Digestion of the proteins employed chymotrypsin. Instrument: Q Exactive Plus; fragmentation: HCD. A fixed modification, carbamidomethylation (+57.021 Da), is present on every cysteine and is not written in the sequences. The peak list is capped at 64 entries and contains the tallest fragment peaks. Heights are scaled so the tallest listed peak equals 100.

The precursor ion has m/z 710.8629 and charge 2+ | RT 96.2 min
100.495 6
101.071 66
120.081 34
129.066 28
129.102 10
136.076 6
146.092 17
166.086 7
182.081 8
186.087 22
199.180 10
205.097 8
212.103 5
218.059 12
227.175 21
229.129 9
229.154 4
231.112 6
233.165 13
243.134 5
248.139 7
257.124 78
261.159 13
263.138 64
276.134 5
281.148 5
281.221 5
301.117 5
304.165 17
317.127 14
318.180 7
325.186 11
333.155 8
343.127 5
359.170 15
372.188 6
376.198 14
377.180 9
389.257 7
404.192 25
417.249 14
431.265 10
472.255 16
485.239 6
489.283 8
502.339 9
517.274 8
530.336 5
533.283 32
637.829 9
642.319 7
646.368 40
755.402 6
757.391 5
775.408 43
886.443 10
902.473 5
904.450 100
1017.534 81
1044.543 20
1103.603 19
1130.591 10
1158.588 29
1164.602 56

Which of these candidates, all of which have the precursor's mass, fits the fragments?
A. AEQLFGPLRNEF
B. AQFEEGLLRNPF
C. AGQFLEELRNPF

Final answer: C, AGQFLEELRNPF. Tally of matched b and y ions: 2 for A, 7 for B and 15 for C.

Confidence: 0.99
Fragment ions:
166.086 y1
263.138 y2
377.180 y3
533.283 y4
646.368 y5
775.408 y6
904.450 y7
1017.534 y8
1164.602 y9
129.066 b2
257.124 b3
404.192 b4
517.274 b5
1044.543 b9
1158.588 b10
359.170 y3-H2O
757.391 y6-H2O
886.443 y7-H2O
637.829 y10-H2O++
101.071 a2
229.129 a3
376.198 a4
489.283 a5
1130.591 a10
186.087 internal-GQ
212.103 internal-NP
233.165 internal-FL-CO
243.134 internal-LE
248.139 internal-QF-CO
261.159 internal-FL
276.134 internal-QF
333.155 internal-GQF
120.081 F immonium